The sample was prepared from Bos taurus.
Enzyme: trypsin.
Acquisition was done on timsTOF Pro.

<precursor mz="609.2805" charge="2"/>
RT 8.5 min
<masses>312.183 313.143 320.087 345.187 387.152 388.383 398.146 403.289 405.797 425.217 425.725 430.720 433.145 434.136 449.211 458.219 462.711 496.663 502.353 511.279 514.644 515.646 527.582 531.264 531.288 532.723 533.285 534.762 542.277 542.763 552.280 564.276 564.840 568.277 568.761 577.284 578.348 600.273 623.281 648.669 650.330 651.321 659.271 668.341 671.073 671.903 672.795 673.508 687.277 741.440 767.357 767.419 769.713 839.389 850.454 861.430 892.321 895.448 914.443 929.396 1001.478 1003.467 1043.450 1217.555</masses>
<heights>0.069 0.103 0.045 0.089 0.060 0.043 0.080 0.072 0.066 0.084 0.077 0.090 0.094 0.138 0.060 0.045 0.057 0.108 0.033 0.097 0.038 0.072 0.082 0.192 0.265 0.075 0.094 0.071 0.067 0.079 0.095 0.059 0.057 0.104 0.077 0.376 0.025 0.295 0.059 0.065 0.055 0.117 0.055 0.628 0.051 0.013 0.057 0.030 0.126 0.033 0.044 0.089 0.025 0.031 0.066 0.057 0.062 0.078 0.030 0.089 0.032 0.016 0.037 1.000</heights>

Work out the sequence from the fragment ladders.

Precursor: m/z 609.2805; charge: 2+; neutral mass: 1216.546 Da.

Take water plus a proton (19.018) as the start and read the y series from the C-terminus:
y ion 531.288: +512.270 = residues not identified by this step
y ion 668.341: +137.053 = H
y ion 767.419: +99.078 = V
y ion 914.443: +147.024 = M(+15.99)
y ion 1001.478: +87.035 = S
Spacing between the final y ion and MH+: 216.08 = possibly D + T, or E + S (order not shown)

b series from the N-terminal end, starting value H+ (1.007):
b ion 687.277: +686.270 = residues not identified by this step
b ion 929.396: +242.119 = possibly E + L/I, or K + N, or N + Q (order not shown)
b ion 1043.450: +114.054 = N
Subtract the last b ion from the whole peptide (MH+, less water): 156.09 = R

The steps fix {216.08}SM[Oxidation]VH{242.119}NR, where a mass stands for residues that they leave open.

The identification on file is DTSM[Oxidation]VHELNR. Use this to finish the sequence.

DT weighs 216.075, for the gap of 216.08.
EL weighs 242.127, for the gap of 242.119.
Calculated mass 1216.551 Da; observed 1216.546 Da.

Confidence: confident, 99%
Peak assignments: b4-64 = 387.15; b4-18 = 433.15; y7-17^2 = 449.21; y4 = 531.29; y9-18^2 = 542.76; precursor-64^2 = 577.28; precursor-18^2 = 600.27; b6-64 = 623.28; y5-18 = 650.33; y5-17 = 651.32; y5 = 668.34; b6 = 687.28; y6 = 767.42; y7-64 = 850.45; y7 = 914.44; b8 = 929.40; y8 = 1001.48; b9 = 1043.45; precursor = 1217.56